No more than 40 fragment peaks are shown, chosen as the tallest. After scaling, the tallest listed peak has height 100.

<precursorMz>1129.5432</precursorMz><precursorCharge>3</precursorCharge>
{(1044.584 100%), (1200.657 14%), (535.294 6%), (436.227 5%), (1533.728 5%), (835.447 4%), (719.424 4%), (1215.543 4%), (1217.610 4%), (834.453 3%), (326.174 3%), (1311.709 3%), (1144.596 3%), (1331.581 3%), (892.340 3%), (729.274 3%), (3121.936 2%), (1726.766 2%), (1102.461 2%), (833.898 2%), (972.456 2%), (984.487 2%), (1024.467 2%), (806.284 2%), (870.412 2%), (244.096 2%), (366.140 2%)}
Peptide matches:
1. FC(+57.02)APAGQC(+57.02)PIIDPLWESDEGVPIDAIVFGGR (confidence 0.90)
Elemental formula: C152H228N38O46S2 | Calculated mass: 3385.6111 Da | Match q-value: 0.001 | Protein match: phosphoenolpyruvate carboxykinase (GTP) (pck2, Q6P3H6) | Position in protein: 415-445 | Taxon: Danio rerio | Observed mass: 3385.608 Da | Order taken from the database: F1-C8, P9-I10, D12-W15, E16-E19, G20-V21, P22-I23, A25-I26, F28-R31
Fragment assignments: {"y_10": 1044.584, "y_12": 1200.657, "y_5": 535.294, "y_4": 436.227, "y_7": 719.424, "b_11": 1215.543, "y_8": 834.453, "y_13-H2O": 1311.709, "b_8": 892.340, "b_15": 1726.766, "b_10": 1102.461}

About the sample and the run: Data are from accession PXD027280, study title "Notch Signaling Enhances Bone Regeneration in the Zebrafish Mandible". Sample from Danio rerio. Proteolytic enzyme: trypsin. These spectra were measured on Q Exactive HF. The software merged each recognised isotope cluster into one peak at charge 1.